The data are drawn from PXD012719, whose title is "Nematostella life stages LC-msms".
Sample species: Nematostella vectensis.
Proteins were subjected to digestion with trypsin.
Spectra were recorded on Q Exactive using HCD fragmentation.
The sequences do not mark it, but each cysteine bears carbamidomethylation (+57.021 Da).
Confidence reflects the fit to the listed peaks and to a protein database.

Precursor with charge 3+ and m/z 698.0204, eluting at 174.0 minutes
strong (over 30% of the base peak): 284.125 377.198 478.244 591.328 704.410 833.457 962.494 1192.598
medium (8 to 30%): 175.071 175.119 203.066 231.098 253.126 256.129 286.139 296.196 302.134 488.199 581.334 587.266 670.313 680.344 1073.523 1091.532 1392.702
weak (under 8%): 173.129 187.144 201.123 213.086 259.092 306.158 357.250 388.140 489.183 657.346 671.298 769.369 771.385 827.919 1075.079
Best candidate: DSVADVITVTEEEIITAMR
Match probability: 0.99
Calculated mass: 2091.0406 Da
Matched intensity: 85%
Bond coverage: 15 of 18
Fragment annotation: y1 (175.12), y2 (306.16), y3 (377.20), y4 (478.24), y5 (591.33), y6 (704.41), y7 (833.46), y8 (962.49), y9 (1091.53), y10 (1192.60), y12 (1392.70), b2 (203.07), b3 (302.13), b5 (488.20), b6 (587.27), y9-H2O (1073.52), b3-H2O (284.13), a2 (175.07), int. TV-CO (173.13), int. TV (201.12), int. TE-H2O (213.09), int. TE (231.10), int. EE (259.09), int. VAD (286.14), int. TEEE (489.18)